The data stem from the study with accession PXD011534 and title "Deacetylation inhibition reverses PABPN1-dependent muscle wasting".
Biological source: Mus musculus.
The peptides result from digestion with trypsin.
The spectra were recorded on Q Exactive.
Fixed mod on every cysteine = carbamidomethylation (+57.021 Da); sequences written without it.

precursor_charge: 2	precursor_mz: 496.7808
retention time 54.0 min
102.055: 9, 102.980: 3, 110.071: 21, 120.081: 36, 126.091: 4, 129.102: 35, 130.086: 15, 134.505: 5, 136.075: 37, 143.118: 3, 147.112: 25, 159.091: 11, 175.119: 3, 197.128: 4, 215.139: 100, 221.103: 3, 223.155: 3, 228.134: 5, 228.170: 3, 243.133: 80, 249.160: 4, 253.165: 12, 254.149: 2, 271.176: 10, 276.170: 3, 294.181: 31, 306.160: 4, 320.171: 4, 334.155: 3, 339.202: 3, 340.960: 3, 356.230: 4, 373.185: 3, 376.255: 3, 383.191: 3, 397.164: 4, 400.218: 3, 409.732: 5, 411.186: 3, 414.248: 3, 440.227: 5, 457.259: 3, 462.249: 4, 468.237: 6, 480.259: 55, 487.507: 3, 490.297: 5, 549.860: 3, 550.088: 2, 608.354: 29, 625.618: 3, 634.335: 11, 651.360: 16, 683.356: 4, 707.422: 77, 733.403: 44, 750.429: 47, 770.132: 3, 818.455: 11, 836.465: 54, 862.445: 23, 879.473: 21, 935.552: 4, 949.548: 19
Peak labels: 147.112 y1 | 294.181 y2 | 480.259 y3 | 651.360 y4 | 750.429 y5 | 879.473 y6 | 243.133 b2 | 129.102 y1-H2O | 130.086 y1-NH3 | 276.170 y2-H2O | 462.249 y3-H2O | 634.335 y4-NH3 | 733.403 y5-NH3 | 862.445 y6-NH3 | 215.139 a2 | 271.176 internal VK[Carbamyl] | 306.160 internal WF-CO | 334.155 internal WF | 400.218 internal EVK[Carbamyl] | 102.055 imm. E | 120.081 imm. F | 159.091 imm. W
Suggested sequence: LEVK[Carbamyl]WFK
How sure: very likely
Modifications: carbamylation on K4
Elemental formula: C49H73N11O11
Theoretical neutral mass: 991.5491 Da
Explained intensity: 61%
Source protein: Myosin-binding protein C, slow-type (Mybpc1, A0A571BEN1)
Position in protein: 268-274
Taxon: Mus musculus
Observed mass: 991.547 Da